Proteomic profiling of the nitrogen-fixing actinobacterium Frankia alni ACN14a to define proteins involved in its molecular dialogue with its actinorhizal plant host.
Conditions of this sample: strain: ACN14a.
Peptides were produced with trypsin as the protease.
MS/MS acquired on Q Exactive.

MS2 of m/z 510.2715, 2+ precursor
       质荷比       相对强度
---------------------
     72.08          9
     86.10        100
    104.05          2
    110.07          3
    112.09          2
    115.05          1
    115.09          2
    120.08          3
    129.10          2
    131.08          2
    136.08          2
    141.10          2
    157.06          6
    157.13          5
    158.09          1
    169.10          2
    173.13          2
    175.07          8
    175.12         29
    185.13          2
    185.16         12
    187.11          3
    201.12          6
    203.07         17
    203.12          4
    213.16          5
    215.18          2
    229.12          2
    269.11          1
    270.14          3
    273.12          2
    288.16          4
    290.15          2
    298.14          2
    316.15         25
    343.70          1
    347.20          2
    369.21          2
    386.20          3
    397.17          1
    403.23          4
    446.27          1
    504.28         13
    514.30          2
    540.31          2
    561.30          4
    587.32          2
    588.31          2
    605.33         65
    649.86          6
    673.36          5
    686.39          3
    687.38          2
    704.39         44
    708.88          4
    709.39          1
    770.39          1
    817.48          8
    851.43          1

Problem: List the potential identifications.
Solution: SDIVTTLDR, very high

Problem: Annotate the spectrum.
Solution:
175.12,y1
290.15,y2
403.23,y3
504.28,y4
605.33,y5
704.39,y6
817.48,y7
203.07,b2
316.15,b3
158.09,y1-NH3
273.12,y2-NH3
386.20,y3-NH3
587.32,y5-H2O
686.39,y6-H2O
343.70,y6-H2O 2+
298.14,b3-H2O
175.07,a2
288.16,a3
173.13,int VT-CO
185.16,int IV-CO
201.12,int VT
213.16,int IV
229.12,int DI
72.08,immonium V
86.10,immonium L/I
112.09,immonium R-NH3

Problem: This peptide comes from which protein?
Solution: Uncharacterized protein (FRAAL4662, Q0RGT2), residues 2 to 10.

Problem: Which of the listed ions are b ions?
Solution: b2 and b3.

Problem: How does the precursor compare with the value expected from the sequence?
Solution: Calc. m/z 510.2720, error -1.0 ppm.